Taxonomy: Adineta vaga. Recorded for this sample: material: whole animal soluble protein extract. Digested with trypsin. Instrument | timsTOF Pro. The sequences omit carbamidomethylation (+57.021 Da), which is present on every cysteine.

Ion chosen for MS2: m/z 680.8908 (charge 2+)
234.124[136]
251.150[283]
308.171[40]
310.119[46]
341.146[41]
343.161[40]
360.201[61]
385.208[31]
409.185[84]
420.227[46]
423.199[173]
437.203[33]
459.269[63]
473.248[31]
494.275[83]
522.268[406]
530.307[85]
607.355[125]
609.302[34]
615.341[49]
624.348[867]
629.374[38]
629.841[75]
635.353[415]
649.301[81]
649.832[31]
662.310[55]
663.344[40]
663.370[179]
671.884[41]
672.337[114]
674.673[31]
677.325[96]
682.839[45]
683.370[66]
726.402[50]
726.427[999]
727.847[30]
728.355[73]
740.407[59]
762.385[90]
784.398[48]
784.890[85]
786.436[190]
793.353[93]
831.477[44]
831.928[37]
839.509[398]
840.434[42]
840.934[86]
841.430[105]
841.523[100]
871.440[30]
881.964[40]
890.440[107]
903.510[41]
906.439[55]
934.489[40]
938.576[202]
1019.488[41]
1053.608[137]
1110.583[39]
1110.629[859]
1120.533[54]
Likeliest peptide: IHGDVLPVGIANR [99%]
Chemical formula: C60H101N19O17; Calculated monoisotopic mass: 1359.7623 Da; Precursor error: +3.5 ppm; Matched intensity: 66%; Backbone bonds with an ion: 9 of 12; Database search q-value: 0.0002; Order not fixed by the main ion series: G9-I10, A11-R13
Fragment ions: 251.150 [b2], 308.171 [b3], 360.201 [y3], 385.208 [internal GDVL], 409.185 [internal HGDV], 423.199 [b4], 494.275 [a5], 522.268 [b5], 530.307 [y5], 607.355 [a6], 615.341 [y12-H2O^2], 624.348 [y12^2], 629.374 [y6], 635.353 [b6], 671.884 [precursor-H2O^2], 726.427 [y7], 831.477 [b8], 839.509 [y8], 938.576 [y9], 1053.608 [y10], 1110.629 [y11]
Probably mixed in: VENLIMTQEER, charge 2, m/z 681.34; its peaks: 343.161 [b3], 662.310 [y5], 793.353 [y6], 906.439 [y7]